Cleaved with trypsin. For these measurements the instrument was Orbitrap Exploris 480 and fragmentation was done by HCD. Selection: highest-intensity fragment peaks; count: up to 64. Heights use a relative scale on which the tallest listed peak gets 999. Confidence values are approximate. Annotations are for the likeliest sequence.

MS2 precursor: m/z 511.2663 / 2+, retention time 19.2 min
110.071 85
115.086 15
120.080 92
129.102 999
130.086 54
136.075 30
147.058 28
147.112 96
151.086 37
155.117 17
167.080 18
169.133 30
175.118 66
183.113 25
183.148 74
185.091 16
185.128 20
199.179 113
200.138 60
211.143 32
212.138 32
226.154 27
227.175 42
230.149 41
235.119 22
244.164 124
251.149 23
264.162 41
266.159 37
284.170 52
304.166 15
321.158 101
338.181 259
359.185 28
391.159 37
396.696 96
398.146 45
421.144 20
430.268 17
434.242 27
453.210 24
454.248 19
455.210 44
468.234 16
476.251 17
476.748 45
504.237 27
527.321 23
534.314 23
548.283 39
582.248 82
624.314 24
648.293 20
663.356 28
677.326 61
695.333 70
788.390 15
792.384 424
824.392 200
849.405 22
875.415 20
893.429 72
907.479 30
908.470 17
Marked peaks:
m/z 175.118: y(1)
m/z 338.181: y(2)
m/z 453.210: y(3)
m/z 582.248: y(4)
m/z 695.333: y(5)
m/z 792.384: y(6)
m/z 396.696: y(6)^2
m/z 893.429: y(7)
m/z 230.149: b(2)
m/z 321.158: y(2)-17
m/z 677.326: y(5)-18
m/z 875.415: y(7)-18
m/z 212.138: b(2)-18
m/z 455.210: int(PIED)
m/z 136.075: Y immonium
Best hit: KTPIEDYR
Chance of being right: 0.99
Alternative assignments: -
PTMs: none | Elemental formula: C45H72N12O15 | Theoretical neutral mass: 1020.5240 Da | Precursor error: -5.8 ppm | Share of listed intensity explained: 33% | Bond coverage: 7 of 7
Another precursor seems to contribute: ILMEHIHK, charge 2, m/z 510.78; its peaks: y(1) 147.112, b(2) 227.175, y(2) 284.170, y(4) 534.314, b(5) 624.314, y(5) 663.356, y(7) 907.479